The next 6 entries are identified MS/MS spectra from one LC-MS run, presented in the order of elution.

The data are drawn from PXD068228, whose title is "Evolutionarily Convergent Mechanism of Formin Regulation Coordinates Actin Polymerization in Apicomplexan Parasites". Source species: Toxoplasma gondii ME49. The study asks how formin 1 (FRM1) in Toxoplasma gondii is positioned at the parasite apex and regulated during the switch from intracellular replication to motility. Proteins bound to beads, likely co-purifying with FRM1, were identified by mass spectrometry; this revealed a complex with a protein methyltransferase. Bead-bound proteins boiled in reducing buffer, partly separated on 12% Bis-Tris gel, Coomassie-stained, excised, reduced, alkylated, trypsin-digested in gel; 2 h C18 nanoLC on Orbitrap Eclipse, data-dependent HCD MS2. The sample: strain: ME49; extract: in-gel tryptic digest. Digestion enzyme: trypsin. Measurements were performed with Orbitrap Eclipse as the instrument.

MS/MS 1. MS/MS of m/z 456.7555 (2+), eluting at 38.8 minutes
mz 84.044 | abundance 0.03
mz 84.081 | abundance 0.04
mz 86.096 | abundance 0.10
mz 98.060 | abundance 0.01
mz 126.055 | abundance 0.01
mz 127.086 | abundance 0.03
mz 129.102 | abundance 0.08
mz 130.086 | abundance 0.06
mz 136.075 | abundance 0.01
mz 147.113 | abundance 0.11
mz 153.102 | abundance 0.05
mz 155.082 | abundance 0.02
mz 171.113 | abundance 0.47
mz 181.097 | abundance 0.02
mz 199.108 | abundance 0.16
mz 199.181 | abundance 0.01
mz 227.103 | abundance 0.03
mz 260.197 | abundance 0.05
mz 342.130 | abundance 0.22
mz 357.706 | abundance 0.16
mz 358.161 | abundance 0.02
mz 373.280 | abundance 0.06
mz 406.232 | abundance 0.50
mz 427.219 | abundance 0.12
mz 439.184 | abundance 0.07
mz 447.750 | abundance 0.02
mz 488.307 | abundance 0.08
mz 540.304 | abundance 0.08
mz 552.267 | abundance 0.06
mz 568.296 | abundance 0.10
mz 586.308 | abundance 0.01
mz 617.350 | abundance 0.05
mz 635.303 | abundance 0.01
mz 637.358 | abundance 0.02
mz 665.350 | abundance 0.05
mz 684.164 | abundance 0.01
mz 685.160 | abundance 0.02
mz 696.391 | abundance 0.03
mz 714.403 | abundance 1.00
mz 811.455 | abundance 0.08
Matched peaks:
  714.403 y6
  406.232 y7^2
  171.113 a2
  342.130 PED internal
  199.108 b2
  357.706 y6^2
  147.113 y1
  568.296 PEDIL internal
  86.096 L/I immonium
  811.455 y7
  488.307 y4
  129.102 y1-H2O
  439.184 PPED internal
  130.086 y1-NH3
  552.267 PPEDI internal
  373.280 y3
  617.350 y5
  665.350 PPEDIL internal
  260.197 y2
  84.081 K-NH3 immonium
  84.044 E-H2O immonium
  227.103 PE internal
  696.391 y6-H2O
  358.161 EDI internal
  181.097 b2-H2O
  447.750 precursor-H2O^2
  635.303 b6-H2O
Proposed sequence: TPPEDILK 99%
Explained intensity: 90%
Source protein: Rhoptry neck protein RON3 (RON3, S8EX30)
Residues: 1243-1250

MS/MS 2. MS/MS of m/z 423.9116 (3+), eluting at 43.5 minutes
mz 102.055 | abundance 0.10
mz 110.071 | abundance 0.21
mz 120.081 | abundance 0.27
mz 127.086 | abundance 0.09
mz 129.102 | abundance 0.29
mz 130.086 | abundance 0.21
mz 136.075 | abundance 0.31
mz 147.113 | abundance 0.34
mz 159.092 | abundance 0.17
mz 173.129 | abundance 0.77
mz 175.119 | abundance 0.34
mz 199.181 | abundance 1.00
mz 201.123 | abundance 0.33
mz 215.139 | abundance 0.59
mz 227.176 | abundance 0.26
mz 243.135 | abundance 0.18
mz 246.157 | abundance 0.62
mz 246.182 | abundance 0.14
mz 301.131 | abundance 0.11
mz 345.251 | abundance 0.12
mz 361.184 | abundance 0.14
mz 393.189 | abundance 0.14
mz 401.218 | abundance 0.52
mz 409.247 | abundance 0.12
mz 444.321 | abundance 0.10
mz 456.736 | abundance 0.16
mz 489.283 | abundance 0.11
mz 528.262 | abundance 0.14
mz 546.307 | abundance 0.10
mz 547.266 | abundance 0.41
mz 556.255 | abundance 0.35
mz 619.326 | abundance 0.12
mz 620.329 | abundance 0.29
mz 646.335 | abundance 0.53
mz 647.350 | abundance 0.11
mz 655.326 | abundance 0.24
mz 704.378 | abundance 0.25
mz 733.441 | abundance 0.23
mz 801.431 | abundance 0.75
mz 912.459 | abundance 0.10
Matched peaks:
  199.181 a2
  801.431 y7
  215.139 LE-CO internal
  401.218 y7^2
  556.255 PGTHY internal
  147.113 y1
  136.075 Y immonium
  129.102 y1-H2O
  227.176 b2
  704.378 y6
  655.326 PGTHYV internal
  110.071 H immonium
  130.086 y1-NH3
  243.135 LE internal
  456.736 y8-H2O^2
  246.182 y2
  393.189 PGTH internal
  409.247 y3
  647.350 y5
  301.131 HY internal
  102.055 E immonium
  912.459 y8-H2O
  546.307 y4
Proposed sequence: LILEPGTHYVK 99%
Explained intensity: 58%
Source protein: Transmembrane protein (TGME49_204310, S8GDY9)
Residues: 1432-1442

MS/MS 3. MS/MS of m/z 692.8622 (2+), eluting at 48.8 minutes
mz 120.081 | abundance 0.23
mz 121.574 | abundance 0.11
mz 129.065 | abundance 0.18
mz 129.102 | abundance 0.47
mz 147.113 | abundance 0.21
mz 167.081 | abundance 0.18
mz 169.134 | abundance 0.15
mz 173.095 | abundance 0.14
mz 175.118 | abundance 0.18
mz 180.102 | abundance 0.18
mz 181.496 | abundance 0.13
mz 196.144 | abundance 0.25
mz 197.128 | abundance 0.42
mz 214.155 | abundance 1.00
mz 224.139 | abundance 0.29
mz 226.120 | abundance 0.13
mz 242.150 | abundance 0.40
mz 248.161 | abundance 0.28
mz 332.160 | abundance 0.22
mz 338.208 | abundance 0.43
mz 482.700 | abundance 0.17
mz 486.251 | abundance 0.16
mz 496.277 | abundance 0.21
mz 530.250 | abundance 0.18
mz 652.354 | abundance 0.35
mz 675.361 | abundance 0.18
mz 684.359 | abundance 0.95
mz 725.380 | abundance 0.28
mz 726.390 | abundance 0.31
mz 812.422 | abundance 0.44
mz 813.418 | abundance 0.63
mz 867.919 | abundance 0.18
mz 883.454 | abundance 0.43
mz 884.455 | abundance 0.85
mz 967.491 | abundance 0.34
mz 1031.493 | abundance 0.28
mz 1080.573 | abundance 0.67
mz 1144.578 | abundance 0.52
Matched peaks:
  214.155 a2
  129.102 y1-H2O
  812.422 y8
  338.208 b3-NH3
  883.454 y9
  242.150 b2
  224.139 b2-H2O
  248.161 y2
  725.380 y7
  120.081 F immonium
  496.277 y4
  147.113 y1
  129.065 GA internal
Proposed sequence: QILM[+15.9949]ASGATTFTK 99%
Explained intensity: 38%
Source protein: Pre-mRNA processing splicing factor PRP8 (PRP8, A0A125YYU2)
Residues: 1448-1460

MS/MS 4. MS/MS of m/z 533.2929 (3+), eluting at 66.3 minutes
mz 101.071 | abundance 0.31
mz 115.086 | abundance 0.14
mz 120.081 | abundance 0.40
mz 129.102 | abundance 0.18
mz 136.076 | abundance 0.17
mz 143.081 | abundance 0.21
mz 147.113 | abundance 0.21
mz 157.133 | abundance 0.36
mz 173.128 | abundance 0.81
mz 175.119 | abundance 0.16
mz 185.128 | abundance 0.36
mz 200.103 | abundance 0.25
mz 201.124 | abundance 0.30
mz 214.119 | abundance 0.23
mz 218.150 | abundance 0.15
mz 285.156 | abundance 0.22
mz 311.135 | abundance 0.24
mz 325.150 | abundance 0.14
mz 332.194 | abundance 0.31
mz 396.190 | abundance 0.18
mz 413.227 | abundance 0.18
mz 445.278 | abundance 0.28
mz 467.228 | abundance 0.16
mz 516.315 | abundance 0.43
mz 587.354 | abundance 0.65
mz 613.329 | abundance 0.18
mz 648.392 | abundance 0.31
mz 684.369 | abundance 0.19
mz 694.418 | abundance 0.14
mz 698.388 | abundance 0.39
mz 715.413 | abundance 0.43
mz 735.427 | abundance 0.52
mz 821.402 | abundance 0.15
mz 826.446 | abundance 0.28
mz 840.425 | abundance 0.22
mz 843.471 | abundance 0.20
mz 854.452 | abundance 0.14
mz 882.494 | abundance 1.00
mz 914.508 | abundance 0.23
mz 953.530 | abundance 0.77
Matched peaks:
  173.128 a2
  587.354 y6
  516.315 y5
  715.413 y7
  698.388 y7-NH3
  185.128 AL internal
  157.133 AL-CO internal
  101.071 Q immonium
  332.194 y3
  201.124 b2
  445.278 y4
  826.446 y8-NH3
  200.103 QA internal
  914.508 y9
  214.119 AAA internal
  285.156 AAAA internal
  143.081 AA internal
  147.113 y1
  843.471 y8
  684.369 b8
  613.329 b7
  129.102 y1-H2O
  218.150 y2
  115.086 AA-CO internal
Proposed sequence: SLQAAAAAAQQAALNAK 99%
Explained intensity: 60%
Source protein: SWI2/SNF2-containing PHD finger protein (TGME49_236970, S8EW83)
Residues: 1890-1906

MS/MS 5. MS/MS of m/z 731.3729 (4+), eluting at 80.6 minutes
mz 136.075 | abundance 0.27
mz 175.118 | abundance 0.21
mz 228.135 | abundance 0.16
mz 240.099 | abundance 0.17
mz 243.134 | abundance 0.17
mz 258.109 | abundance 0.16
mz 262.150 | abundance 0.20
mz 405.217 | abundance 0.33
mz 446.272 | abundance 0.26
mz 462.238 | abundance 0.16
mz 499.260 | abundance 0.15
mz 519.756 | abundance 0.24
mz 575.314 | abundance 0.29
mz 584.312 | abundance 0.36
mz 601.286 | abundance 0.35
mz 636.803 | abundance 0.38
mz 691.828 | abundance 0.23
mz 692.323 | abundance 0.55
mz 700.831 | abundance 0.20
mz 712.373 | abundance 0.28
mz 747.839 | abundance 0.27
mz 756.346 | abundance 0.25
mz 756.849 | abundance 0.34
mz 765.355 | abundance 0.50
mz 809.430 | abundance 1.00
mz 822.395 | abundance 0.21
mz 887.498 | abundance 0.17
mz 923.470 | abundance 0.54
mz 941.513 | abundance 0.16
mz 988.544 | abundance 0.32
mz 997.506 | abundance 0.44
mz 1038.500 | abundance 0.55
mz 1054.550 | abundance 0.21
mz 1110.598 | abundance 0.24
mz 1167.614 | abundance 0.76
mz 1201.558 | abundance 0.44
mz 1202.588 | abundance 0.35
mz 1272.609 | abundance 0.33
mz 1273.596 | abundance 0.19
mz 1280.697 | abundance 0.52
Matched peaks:
  809.430 y7
  1167.614 b10
  692.323 y12-NH3^2
  1038.500 y9
  923.470 y8
  1280.697 b11
  765.355 y13^2
  1201.558 y10
  997.506 b8
  636.803 y11^2
  584.312 b10^2
  601.286 y10^2
  756.849 y13-NH3^2
  1272.609 y11
  405.217 y7^2
  575.314 y5
  712.373 y6
  136.075 Y immonium
  446.272 y4
  756.346 y13-H2O^2
  519.756 y9^2
  1110.598 b9
  691.828 y12-H2O^2
  175.118 y1
  700.831 y12^2
  262.150 y2
  243.134 EL internal
  240.099 EQ-H2O internal
  228.135 b2
  462.238 y8^2
  258.109 EQ internal
  499.260 b8^2
Proposed sequence: LNQVQREELGLIEQAYDNPHEALSR 99%
Explained intensity: 85%
Source protein: Pre-mRNA processing splicing factor PRP8 (PRP8, A0A125YYU2)
Residues: 1058-1082

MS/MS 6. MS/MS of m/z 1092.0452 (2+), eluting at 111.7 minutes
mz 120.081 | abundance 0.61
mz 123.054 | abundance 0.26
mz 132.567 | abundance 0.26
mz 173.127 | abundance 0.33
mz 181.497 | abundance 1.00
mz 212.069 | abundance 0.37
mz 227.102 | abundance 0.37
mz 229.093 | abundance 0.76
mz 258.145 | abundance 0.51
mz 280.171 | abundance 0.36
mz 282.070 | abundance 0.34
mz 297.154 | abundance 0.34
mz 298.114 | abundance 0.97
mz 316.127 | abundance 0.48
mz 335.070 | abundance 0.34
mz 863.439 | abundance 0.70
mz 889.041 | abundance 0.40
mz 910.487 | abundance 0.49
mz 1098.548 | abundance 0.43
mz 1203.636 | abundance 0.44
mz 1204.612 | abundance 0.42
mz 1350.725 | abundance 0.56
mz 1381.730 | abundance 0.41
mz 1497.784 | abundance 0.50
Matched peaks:
  298.114 b3-H2O
  229.093 b2
  863.439 y7
  120.081 F immonium
  1350.725 y11
  258.145 y2-NH3
  1497.784 y12
  316.127 b3
  1203.636 y10
  212.069 b2-NH3
Proposed sequence: NNSLEQFFINITNEMLQK 90%
Explained intensity: 51%
Source protein: Myosin-A (O00934)
Residues: 480-497